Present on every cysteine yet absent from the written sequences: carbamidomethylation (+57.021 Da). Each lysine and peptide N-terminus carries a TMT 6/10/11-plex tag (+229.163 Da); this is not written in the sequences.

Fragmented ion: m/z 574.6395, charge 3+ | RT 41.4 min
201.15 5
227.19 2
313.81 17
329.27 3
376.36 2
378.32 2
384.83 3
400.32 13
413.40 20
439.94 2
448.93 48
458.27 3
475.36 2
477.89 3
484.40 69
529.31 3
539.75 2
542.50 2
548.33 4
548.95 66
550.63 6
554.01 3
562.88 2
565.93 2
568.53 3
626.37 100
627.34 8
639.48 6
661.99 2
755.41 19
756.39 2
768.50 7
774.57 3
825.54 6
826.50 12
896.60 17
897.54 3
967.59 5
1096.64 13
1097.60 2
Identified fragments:
400.32 y3 +PQR
529.31 y4 +E
626.37 y5 +P
313.81 y5 2+
755.41 y6 +E
826.50 y7 +A
477.89 y9 2+ +GA
542.50 y10 2+ +E
568.53 b4
639.48 b5 +A
768.50 b6 +E
825.54 b7 +G
413.40 b7 2+
896.60 b8 +A
448.93 b8 2+
967.59 b9 +A
484.40 b9 2+
1096.64 b10 +E
548.95 b10 2+
661.99 b12 2+ +PE
774.57 b14 2+ +PQ
627.34 y5 M+1
756.39 y6 M+1
1097.60 b10 M+1
Interpretation: PGALAEGAAEPEPQR - firm, 99%
PTMs: only the fixed ones | Monoisotopic mass: 1720.8947 Da | Precursor mass error: +1.1 ppm | Explained intensity: 91% | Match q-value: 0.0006 | Protein match: Telomeric repeat-binding factor 2-interacting protein 1 (TERF2IP, Q9NYB0) | Protein positions: 115-129 | Taxon: Homo sapiens | Precursor neutral mass: 1720.897 Da

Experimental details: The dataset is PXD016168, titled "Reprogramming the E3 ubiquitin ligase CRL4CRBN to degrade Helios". The sample comes from Homo sapiens. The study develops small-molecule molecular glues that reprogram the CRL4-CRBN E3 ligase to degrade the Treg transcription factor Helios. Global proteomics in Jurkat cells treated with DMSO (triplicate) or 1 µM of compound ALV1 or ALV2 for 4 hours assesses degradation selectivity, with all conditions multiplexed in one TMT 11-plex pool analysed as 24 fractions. Recorded for this sample: run type: fraction series; strain: Jurkat; material: cells; health: T-cell acute lymphoblastic leukemia cell line; time: 4 hours; tmt channels: vehicle (DMSO) x3, ALV1 1 µM, ALV2 1 µM; fraction: 8. The peptides result from digestion with trypsin. Run on Orbitrap Fusion Lumos, fragmented with CID. Expect fragment mass errors of up to 0.5 m/z.